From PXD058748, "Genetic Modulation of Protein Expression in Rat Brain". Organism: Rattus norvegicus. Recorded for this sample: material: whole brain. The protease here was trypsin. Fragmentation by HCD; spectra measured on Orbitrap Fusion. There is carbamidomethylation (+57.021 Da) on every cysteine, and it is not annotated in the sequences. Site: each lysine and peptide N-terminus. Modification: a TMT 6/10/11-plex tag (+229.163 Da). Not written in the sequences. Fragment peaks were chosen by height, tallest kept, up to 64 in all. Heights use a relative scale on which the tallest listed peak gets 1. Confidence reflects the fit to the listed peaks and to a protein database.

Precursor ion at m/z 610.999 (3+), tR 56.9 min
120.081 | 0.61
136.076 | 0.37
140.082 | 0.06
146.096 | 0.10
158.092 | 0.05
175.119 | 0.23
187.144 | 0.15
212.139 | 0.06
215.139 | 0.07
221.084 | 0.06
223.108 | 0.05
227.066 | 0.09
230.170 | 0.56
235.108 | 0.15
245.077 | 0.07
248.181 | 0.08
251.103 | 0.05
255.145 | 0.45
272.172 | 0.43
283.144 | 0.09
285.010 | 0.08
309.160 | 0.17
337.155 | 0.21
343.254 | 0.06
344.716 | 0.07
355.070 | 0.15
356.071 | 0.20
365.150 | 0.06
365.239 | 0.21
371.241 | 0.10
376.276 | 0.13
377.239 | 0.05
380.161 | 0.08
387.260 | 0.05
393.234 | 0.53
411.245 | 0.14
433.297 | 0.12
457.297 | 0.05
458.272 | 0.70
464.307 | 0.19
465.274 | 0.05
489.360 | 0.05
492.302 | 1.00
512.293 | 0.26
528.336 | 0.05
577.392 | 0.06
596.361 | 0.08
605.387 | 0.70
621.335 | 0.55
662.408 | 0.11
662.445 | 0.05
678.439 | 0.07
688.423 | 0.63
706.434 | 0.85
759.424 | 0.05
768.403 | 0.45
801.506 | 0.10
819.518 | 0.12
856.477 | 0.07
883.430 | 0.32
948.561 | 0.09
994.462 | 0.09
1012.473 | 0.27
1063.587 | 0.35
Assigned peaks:
mz,ion
120.08,imm F
136.08,imm Y
158.09,y1-17
175.12,y1
187.14,internal IT-28
215.14,internal IT
223.11,internal YS-28
227.07,internal ED-18
230.17,cleaved tag
245.08,internal ED
251.10,internal YS
255.15,y2-17
272.17,y2
365.24,a1
371.24,y3
393.23,b1
458.27,y4
464.31,a2
492.30,b2
577.39,a3
605.39,b3
621.34,y5
678.44,a4
688.42,b4-18
706.43,b4
768.40,y6
801.51,b5-18
819.52,b5
883.43,y7
948.56,b6
994.46,y8-18
1012.47,y8
1063.59,b7
Assignment: YVITIEDFYSVPR
Est. probability: 0.99
Close rivals: none in contention
PTMs: only the fixed ones | Chemical formula: C84[13C]4H132N17[15N]O24 | Monoisotopic mass: 1829.9766 Da | Bonds covered: 12 of 12 | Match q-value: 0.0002 | Protein match: ubiquitinyl hydrolase 1 (Usp24, A0A8I6A2B7) | Species: Rattus norvegicus